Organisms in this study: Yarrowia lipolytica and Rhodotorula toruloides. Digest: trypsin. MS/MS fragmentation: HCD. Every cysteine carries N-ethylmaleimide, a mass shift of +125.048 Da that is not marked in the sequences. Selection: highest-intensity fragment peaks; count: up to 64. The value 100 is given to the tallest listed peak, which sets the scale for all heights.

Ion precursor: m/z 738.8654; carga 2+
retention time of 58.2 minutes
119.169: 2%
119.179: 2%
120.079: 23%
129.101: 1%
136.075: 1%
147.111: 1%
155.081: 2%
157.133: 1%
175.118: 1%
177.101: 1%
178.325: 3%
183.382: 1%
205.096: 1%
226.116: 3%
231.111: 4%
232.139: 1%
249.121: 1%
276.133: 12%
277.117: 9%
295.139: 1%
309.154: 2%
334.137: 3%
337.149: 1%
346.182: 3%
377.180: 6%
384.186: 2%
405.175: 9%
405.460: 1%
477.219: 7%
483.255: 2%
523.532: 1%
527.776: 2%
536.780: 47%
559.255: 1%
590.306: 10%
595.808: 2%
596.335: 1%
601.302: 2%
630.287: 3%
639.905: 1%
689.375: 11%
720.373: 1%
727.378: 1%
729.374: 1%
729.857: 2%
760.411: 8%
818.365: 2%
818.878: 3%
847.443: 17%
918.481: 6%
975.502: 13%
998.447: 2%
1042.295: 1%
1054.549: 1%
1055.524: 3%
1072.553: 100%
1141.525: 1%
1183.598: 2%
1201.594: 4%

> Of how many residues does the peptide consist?
Residue count: 15.

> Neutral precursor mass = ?
Neutral mass: 1475.716 Da; formula: (m/z − 1.00728) × 2.

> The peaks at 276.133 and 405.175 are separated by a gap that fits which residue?
The match is glutamate (E): gap 129.042, residue mass 129.043.

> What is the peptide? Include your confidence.
AGFEPGASAVLMNGR
ID confidence: secure, 99%

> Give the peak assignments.
120.079,Imm-F
155.081,internal PG
175.118,y_1
177.101,internal GF-CO
205.096,internal GF
226.116,internal PGA
232.139,y_2
249.121,internal FE-CO
276.133,b_3
277.117,internal FE
334.137,internal GFE
346.182,y_3
377.180,a_4
384.186,internal PGASA
405.175,b_4
477.219,y_4
483.255,internal PGASAV
527.776,y_11-H2O²⁺
536.780,y_11²⁺
559.255,b_6
590.306,y_5
601.302,y_12²⁺
630.287,b_7
689.375,y_6
729.857,p-H2O²⁺
760.411,y_7
847.443,y_8
918.481,y_9
975.502,y_10
1054.549,y_11-H2O
1055.524,y_11-NH3
1072.553,y_11
1201.594,y_12

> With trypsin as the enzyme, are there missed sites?
No site was missed.